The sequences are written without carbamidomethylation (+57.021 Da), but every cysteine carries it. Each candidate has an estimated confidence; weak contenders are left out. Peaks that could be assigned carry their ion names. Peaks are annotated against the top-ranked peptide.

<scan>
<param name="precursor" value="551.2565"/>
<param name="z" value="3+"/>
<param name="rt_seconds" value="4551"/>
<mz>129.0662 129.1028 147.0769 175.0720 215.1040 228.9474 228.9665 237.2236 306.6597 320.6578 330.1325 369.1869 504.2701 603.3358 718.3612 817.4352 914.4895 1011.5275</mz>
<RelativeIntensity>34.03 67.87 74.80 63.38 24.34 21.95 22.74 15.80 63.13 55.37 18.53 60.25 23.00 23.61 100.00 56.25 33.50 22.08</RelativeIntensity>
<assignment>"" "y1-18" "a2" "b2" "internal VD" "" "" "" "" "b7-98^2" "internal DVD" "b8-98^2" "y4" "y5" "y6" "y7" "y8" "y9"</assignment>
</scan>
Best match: SSGKNS[+79.9663]PPVDVDLEK
Confidence: fairly confident, 90%
Runners-up: S[+79.9663]SGKNSPPVDVDLEK - doubtful, 5%
Elemental formula: C66H111N18O29P
Calculated mass: 1650.7502 Da
Intensity explained: 80%
Bonds covered: 7 of 14
From protein: Rab-GAP TBC domain-containing protein (tbc-3, O45434)
Order taken from the database: G3-S6, D12-K15

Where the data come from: The sample analysed here came from Caenorhabditis elegans. The study asks how C. elegans encodes a learned salt concentration, and seeks neuronal targets of the kinase PKC-1. Neuron-specific proteins were biotinylated by pan-neuronal TurboID and enriched with streptavidin. Total and phosphopeptide profiles were then compared between pkc-1 loss-of-function mutants and worms expressing gain-of-function pkc-1 pan-neuronally, in triplicate. Experimental condition: material: whole animals, neuronal proteins labelled by TurboID; genotype: pan-neuronal pkc-1(A160E) gain of function; pan-neuronal TurboID; time: young adult; extract: streptavidin-enriched proteins, phosphopeptides. Digestion protease: trypsin. The fragmentation method was HCD, and the measurements were made on Q Exactive HF.